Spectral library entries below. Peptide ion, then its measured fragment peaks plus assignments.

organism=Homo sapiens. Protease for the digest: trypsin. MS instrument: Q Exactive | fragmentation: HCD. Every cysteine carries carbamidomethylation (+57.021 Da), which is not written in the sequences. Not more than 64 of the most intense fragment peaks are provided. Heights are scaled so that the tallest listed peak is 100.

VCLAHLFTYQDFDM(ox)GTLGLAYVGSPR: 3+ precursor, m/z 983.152
- 182.045,5%
- 201.124,8%
- 205.065,7% <internal M(ox)G>
- 209.104,5% <internal AH>
- 224.103,4%
- 226.119,5%
- 227.103,6%
- 229.119,5%
- 235.108,7% <internal AY>
- 237.123,5%
- 242.150,6% <internal GLA>
- 244.093,4% <internal QD>
- 251.151,7% <internal HL>
- 255.146,22% <y2-NH3>
- 260.107,15% <b2>
- 263.070,7% <internal DM(ox)>
- 272.173,13% <y2>
- 282.182,5%
- 288.101,5%
- 292.130,5% <internal YQ>
- 322.187,9% <internal LAH>
- 345.159,5% <internal CLA>
- 359.207,7% <y3>
- 373.192,9% <b3>
- 398.212,6% <y4-H2O>
- 407.159,5% <internal YQD>
- 416.226,28% <y4>
- 444.230,5% <b4>
- 481.258,5%
- 515.295,23% <y5>
- 544.279,7% <b9-H2O(2+)>
- 553.293,19% <a5>
- 576.320,4%
- 581.287,22% <b5>
- 582.278,5%
- 595.301,7%
- 666.385,8%
- 678.359,33% <y6>
- 694.372,31% <b6>
- 742.376,5%
- 749.396,46% <y7>
- 825.445,8%
- 841.441,22% <b7>
- 843.436,6%
- 862.483,20% <y8>
- 919.501,100% <y9>
- 924.477,15% <b8-H2O>
- 938.482,5%
- 942.492,12% <b8>
- 1032.586,39% <y10>
- 1087.543,9% <b9-H2O>
- 1105.559,8% <b9>
- 1106.547,6%
- 1133.644,10% <y11>
- 1172.648,5% <y12-H2O>
- 1173.639,5% <y12-NH3>
- 1190.656,28% <y12>
- 1233.612,10% <b10>
- 1273.694,8% <y13-CH4SO>
- 1348.648,13% <b11>
- 1388.714,8% <y14-CH4SO>
- 1467.709,5% <a12>
- 1495.713,6% <b12>
- 1610.729,7% <b13>
Certainty: 90%

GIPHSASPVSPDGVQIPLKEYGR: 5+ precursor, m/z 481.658
- 183.150,8% <internal IP-CO>
- 185.093,7% <internal SP>
- 196.145,3%
- 197.129,5% <internal PV>
- 207.111,3%
- 207.125,3% <internal PH-CO>
- 211.144,5% <internal IP>
- 213.087,10% <internal PD>
- 214.156,7%
- 228.134,3% <internal VQ>
- 235.120,23% <internal PH>
- 254.114,3% <y4-NH3(2+)>
- 270.109,13% <internal PDG>
- 272.125,6% <internal DGV>
- 275.144,3%
- 280.136,4%
- 284.161,5% <internal SPV>
- 285.157,7% <internal GVQ>
- 289.140,12%
- 300.119,3% <internal SPD>
- 322.151,3% <internal PHS>
- 323.173,11%
- 326.675,3% <y5(2+)>
- 339.239,3% <internal PLK>
- 341.182,9%
- 369.177,6% <internal PDGV>
- 374.193,3% <b8(2+)>
- 375.180,3%
- 393.193,4%
- 395.205,14% <y3>
- 400.183,6% <internal DGVQ>
- 431.744,16% <y7(2+)>
- 434.209,4%
- 452.220,4%
- 462.210,22%
- 468.285,4% <internal PLKE>
- 479.225,4%
- 488.285,4% <y8(2+)>
- 491.270,6% <y13(3+)>
- 497.237,9% <internal PDGVQ>
- 524.247,16% <y4>
- 543.805,4% <y9-NH3(2+)>
- 552.320,3% <y9(2+)>
- 577.275,4% <internal PHSASP>
- 609.270,4%
- 610.327,5%
- 630.360,7% <y11(2+)>
- 631.354,3%
- 632.315,5% <b7-H2O>
- 650.325,8% <b7>
- 652.342,21% <y5>
- 658.328,3%
- 676.342,7%
- 687.874,7% <y12(2+)>
- 692.402,3%
- 736.399,5% <y13(2+)>
- 745.363,4%
- 763.375,4%
- 765.427,12% <y6>
- 845.453,6% <y7-NH3>
- 862.480,100% <y7>
- 975.566,13% <y8>
- 1086.603,4% <y9-NH3>
- 1103.625,12% <y9>
Certainty: 99%

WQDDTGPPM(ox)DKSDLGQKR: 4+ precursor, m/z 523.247
- 181.061,11%
- 181.097,13%
- 185.057,16% <internal SD-H2O>
- 187.087,26%
- 199.071,9%
- 203.067,11% <internal SD>
- 204.113,22%
- 225.103,7%
- 226.119,14%
- 227.066,13%
- 231.061,17% <internal DD>
- 244.651,8% <y4(2+)>
- 245.095,16% <internal PM(ox)>
- 296.125,14%
- 298.119,28% <b2-NH3>
- 301.193,26% <y5(2+)>
- 303.214,12% <y2>
- 314.100,10%
- 315.146,10% <b2>
- 371.122,8%
- 393.179,8%
- 396.121,9%
- 413.148,11% <b3-NH3>
- 424.221,10%
- 425.132,11%
- 430.889,12% <y11(3+)>
- 441.906,13%
- 443.142,7%
- 463.241,17% <y12(3+)>
- 466.269,14% <y8(2+)>
- 482.154,11%
- 488.295,74% <y4>
- 499.179,8%
- 500.172,8%
- 511.150,11%
- 521.273,8%
- 528.178,8% <b4-NH3>
- 565.303,25% <y10-CH4SO(2+)>
- 597.300,15% <y10(2+)>
- 601.379,100% <y5>
- 604.826,10%
- 605.319,12%
- 613.830,85% <y11-CH4SO(2+)>
- 626.284,9%
- 637.327,13%
- 645.829,72% <y11(2+)>
- 662.357,57% <y12-CH4SO(2+)>
- 668.234,8%
- 690.281,9% <internal PM(ox)DKSD>
- 690.862,17% <y13-CH4SO(2+)>
- 694.356,32% <y12(2+)>
- 716.405,31% <y6>
- 722.868,12% <y13(2+)>
- 723.360,18%
- 741.388,10%
- 786.422,9%
- 787.338,9%
- 803.440,83% <y7>
- 931.535,31% <y8>
- 1029.541,8% <y9-NH3>
- 1046.566,40% <y9>
- 1129.601,16% <y10-CH4SO>
- 1226.651,29% <y11-CH4SO>
- 1290.651,8% <y11>
Certainty: 99%